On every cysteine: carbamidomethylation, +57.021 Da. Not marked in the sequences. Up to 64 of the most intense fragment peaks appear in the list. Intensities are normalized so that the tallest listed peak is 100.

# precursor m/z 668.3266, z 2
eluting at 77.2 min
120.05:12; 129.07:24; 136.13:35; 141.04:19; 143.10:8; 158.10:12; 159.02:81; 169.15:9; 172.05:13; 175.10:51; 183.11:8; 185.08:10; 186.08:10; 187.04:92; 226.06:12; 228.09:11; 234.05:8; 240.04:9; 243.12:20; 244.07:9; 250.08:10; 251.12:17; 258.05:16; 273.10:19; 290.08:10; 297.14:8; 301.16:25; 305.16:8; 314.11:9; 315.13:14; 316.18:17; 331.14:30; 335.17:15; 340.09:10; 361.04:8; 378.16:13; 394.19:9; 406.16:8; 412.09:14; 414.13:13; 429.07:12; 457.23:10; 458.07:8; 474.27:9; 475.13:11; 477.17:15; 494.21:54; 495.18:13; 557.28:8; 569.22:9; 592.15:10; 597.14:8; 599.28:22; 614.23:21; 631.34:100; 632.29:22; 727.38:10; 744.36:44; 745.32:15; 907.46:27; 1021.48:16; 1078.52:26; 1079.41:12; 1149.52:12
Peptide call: DAAGNYIHYGVR
Probability: 99%
PTMs: none | Monoisotopic mass: 1334.6367 Da | Precursor mass error: +1.4 ppm | Species: Escherichia coli | Neutral mass: 1334.639 Da | Cleavage: one end was not made by the enzyme | Residues the ladder does not order: D1-A2, G10-V11
Matched peaks: 175.10 y1, 331.14 y3, 494.21 y4, 631.34 y5, 744.36 y6, 907.46 y7, 1021.48 y8, 1078.52 y9, 1149.52 y10, 187.04 b2, 258.05 b3, 315.13 b4, 429.07 b5, 592.15 b6, 158.10 y1-NH3, 314.11 y3-NH3, 477.17 y4-NH3, 614.23 y5-NH3, 727.38 y6-NH3, 240.04 b3-H2O, 297.14 b4-H2O, 412.09 b5-NH3, 159.02 a2, 136.13 Imm-Y, 495.18 y4 isotope, 632.29 y5 isotope, 745.32 y6 isotope, 1079.41 y9 isotope

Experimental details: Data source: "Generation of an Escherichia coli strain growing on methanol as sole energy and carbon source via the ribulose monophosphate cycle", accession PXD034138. Source species: Escherichia coli. The sample: material: cells. Digestion: trypsin. Spectra were acquired on Orbitrap Fusion Lumos. Fragment tolerance: 0.5 m/z.